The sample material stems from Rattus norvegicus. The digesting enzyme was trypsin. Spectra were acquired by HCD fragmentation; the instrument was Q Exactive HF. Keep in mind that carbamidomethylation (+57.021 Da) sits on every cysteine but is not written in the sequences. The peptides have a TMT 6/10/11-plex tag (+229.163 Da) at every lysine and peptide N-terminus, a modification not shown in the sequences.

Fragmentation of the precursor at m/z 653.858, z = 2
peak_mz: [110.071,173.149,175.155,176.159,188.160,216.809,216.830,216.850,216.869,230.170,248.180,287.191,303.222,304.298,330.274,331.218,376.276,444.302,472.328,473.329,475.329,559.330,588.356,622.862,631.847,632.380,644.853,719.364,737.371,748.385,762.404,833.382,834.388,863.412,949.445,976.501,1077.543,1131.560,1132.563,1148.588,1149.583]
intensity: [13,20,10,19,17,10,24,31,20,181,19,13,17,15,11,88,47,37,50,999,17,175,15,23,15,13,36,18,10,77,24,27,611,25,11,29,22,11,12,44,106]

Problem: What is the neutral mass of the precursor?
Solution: A neutral mass of 1305.701 Da follows from (m/z − 1.00728) × 2.

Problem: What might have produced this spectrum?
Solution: TLDCDPK
Match confidence: 0.99

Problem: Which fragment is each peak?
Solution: y1 376.276, y2 473.329, y3 588.356, y4 748.385, y5 863.412, y6 976.501, b1 331.218, b2 444.302, b3 559.330, b4 719.364, b5 834.388, a1 303.222, prec-H2O^2 644.853, whole tag 230.170

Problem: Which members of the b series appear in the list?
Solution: b1, b2, b3, b4 and b5.

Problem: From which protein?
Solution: Glutamine synthetase (Glul, P09606), residues 46 to 52 (other genes whose proteins hold it: 1).